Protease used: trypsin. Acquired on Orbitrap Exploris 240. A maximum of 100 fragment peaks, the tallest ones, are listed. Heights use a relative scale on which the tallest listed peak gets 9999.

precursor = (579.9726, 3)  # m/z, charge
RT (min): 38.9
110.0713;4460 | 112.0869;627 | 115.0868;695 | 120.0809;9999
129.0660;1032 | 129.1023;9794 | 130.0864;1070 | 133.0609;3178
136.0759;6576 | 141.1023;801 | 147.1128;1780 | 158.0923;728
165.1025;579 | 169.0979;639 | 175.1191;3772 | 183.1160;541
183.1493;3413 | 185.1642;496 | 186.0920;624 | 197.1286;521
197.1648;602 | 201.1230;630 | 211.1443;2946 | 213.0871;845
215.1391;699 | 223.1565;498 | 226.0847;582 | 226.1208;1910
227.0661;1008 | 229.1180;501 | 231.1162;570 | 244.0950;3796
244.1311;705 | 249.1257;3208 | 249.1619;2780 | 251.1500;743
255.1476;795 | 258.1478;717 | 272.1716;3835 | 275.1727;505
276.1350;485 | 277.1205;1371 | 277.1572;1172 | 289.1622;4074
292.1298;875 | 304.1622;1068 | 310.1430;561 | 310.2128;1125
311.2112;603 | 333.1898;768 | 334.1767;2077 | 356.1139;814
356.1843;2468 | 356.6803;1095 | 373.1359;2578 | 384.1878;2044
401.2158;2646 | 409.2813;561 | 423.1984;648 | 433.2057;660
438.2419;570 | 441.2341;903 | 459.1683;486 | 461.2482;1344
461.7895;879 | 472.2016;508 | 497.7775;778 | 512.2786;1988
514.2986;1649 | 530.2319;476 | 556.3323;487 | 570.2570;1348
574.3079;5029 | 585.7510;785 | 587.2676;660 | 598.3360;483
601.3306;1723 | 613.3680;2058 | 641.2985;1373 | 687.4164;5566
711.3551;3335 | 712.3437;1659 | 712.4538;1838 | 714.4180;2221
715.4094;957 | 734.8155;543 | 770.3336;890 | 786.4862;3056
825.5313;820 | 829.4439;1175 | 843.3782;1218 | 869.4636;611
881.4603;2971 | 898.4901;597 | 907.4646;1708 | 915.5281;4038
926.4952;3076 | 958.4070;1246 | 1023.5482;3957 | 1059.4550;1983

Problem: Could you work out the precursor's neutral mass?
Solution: From (m/z − 1.00728) × 3 we get 1736.896 Da.

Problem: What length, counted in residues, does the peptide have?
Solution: Number of residues: 15.

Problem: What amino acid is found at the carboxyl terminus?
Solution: It is arginine (R).

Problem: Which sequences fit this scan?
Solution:
1. KLDDDKPPDISLEPR: firm

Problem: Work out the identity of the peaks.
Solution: 175.1191 (y1), 272.1716 (y2), 401.2158 (y3), 514.2986 (y4), 601.3306 (y5), 714.4180 (y6), 829.4439 (y7), 926.4952 (y8), 1023.5482 (y9), 512.2786 (y9²⁺), 587.2676 (b5), 158.0923 (y1-NH3), 255.1476 (y2-NH3), 384.1878 (y3-NH3), 112.0869 (immonium R-NH3)
Further peaks fit a co-eluting peptide: DQEVLLQTGR (2+), giving 244.0950 (b2), 333.1898 (y3), 373.1359 (b3), 461.2482 (y4), 472.2016 (b4), 687.4164 (y6), 786.4862 (y7), 915.5281 (y8)